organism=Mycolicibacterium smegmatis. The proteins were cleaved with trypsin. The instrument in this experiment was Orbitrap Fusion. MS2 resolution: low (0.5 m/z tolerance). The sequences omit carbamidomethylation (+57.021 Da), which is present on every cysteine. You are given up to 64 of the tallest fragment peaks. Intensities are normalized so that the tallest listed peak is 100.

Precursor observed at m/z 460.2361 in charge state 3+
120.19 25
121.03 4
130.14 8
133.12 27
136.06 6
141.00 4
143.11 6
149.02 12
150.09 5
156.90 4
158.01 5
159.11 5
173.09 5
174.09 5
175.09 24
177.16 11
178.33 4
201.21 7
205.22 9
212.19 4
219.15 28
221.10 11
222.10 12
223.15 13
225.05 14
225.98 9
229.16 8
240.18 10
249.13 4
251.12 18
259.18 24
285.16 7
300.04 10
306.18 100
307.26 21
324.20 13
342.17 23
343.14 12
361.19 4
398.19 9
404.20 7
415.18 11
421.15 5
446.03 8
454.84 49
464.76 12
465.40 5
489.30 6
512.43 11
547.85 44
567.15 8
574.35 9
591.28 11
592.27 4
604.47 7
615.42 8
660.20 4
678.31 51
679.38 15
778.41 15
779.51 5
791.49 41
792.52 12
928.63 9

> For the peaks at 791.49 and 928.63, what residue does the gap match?
A residue mass of 137.06, that of histidine (H), matches the observed gap of 137.14.

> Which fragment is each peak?
y1 +R (175.09); y2 +M (306.18); y3 +D (421.15); y5 +GL (591.28); y6 +S (678.31); y7 +L (791.49); y8 +H (928.63); y8++ (464.76); y10++ +GF (567.15); y1-NH3 (158.01); y3-NH3 (404.20); y5-NH3 (574.35); b2-H2O (229.16); b6-H2O++ (342.17); a2 (219.15); F immonium (120.19); y5 isotope (592.27); y6 isotope (679.38); y7 isotope (792.52)

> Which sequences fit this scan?
- VFGFHLSGLDMR: firm, 99%

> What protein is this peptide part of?
Phosphoenolpyruvate carboxylase (ppc, A0QWX4), residues 416 to 427.

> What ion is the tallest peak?
The peak at m/z 306.18 is y2: the last 2 residues (MR), charge 1+.

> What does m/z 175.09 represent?
m/z 175.09 represents y1, namely the last residue (R), charge 1+.

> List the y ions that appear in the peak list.
y1, y2, y3, y5, y6, y7, y8 and y10.